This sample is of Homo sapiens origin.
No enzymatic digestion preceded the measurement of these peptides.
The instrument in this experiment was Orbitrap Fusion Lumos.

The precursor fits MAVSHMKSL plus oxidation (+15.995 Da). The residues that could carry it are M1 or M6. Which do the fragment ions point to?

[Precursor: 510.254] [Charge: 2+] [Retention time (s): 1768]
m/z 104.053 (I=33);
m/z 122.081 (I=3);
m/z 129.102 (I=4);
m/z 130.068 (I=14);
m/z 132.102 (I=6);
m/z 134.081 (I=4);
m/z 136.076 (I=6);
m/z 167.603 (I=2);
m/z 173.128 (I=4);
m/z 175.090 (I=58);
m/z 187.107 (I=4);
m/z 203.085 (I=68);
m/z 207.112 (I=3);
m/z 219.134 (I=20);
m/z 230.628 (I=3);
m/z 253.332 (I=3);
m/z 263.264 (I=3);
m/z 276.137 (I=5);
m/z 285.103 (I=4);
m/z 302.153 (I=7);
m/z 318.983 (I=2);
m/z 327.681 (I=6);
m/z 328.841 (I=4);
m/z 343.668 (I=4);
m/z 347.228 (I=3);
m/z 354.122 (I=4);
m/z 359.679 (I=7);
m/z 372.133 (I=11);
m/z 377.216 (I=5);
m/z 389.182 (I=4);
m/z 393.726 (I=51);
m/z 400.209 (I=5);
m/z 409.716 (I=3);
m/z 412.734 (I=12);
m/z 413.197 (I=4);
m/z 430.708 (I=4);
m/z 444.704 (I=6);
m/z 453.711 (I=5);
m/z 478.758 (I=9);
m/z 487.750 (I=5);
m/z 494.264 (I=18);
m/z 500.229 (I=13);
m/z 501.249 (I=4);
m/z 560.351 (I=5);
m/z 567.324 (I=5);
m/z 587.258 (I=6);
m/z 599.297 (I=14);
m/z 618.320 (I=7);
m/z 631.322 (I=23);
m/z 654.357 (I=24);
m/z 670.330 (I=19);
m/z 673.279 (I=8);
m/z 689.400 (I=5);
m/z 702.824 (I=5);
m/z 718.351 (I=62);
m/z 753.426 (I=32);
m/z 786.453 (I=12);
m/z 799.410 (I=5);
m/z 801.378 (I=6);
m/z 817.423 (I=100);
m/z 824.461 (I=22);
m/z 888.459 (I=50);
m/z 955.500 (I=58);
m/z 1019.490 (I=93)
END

The signal assigned to b2 at 203.085, y6 at 718.351 and y7 at 817.423 is compatible with M6 and not with M1. So it is M6: MAVSHM(ox)KSL.

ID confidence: near certain
Fragment annotation:
132.102 → y1
219.134 → y2
347.228 → y3
494.264 → y4
631.322 → y5
718.351 → y6
359.679 → y6 2+
817.423 → y7
888.459 → y8
203.085 → b2
302.153 → b3
389.182 → b4
673.279 → b6
801.378 → b7
444.704 → b8 2+
567.324 → y5-CH4SO
654.357 → y6-CH4SO
327.681 → y6-CH4SO 2+
753.426 → y7-CH4SO
799.410 → y7-H2O
400.209 → y7-H2O 2+
824.461 → y8-CH4SO
175.090 → a2
501.249 → precursor-H2O 2+
187.107 → int. VS
276.137 → int. M(ox)K
285.103 → int. HM(ox)
354.122 → int. SHM(ox)-H2O
372.133 → int. SHM(ox)
413.197 → int. HM(ox)K
500.229 → int. SHM(ox)K
104.053 → M immonium